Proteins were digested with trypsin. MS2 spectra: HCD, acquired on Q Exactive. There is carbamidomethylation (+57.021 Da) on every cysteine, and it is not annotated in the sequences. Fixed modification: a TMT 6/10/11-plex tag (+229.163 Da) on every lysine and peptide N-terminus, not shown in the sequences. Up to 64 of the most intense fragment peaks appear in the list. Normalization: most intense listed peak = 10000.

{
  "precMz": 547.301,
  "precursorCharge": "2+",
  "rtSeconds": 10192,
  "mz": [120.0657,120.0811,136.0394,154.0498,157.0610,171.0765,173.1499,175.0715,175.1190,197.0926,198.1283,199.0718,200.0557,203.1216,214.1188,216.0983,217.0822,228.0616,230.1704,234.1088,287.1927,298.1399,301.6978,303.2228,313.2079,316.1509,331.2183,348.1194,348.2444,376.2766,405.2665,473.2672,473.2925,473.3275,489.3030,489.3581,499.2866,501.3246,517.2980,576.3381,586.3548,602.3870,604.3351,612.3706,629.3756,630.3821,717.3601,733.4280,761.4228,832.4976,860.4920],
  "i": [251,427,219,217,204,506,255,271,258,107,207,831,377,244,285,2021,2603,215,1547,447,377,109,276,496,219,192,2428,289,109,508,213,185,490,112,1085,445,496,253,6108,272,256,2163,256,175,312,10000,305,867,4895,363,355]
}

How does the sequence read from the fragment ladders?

The precursor has m/z 547.301 and charge 2+, which gives a neutral mass of 1092.587 Da.

Beginning at a proton (1.007), read the b ions from the N-terminus:
b1 331.2183: +330.2110 = T with the terminal +229.16
b2 517.2980: +186.0797 = W
b3 630.3821: +113.0841 = L/I
b4 761.4228: +131.0407 = M
b5 860.4920: +99.0692 = V
Between the last b ion and the whole peptide (MH+ - H2O): 215.09 = perhaps N + T, or Q + S (order unknown)

Reading, N- to C-terminus: TWLMV(215.09 Da) (unresolved stretches are given as masses). L stands for leucine or isoleucine, which have the same mass.

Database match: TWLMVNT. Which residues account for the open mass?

The gap of 215.09 is NT, calculated 215.091.
Total: 1092.584 Da calculated, 1092.587 Da from the precursor.

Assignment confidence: high
Ion assignments: 630.3821 (b3+) | 517.2980 (b2+) | 761.4228 (b4+) | 217.0822 (y2-NH3+) | 331.2183 (b1+) | 602.3870 (a3+) | 216.0983 (y2-H2O+) | 230.1704 (cleaved tag) | 489.3030 (a2+) | 733.4280 (a4+) | 303.2228 (a1+) | 499.2866 (b2-H2O+) | 234.1088 (y2+) | 832.4976 (a5+) | 860.4920 (b5+) | 214.1188 (int VN) | 120.0657 (y1+) | 316.1509 (y3-NH3+) | 612.3706 (b3-H2O+)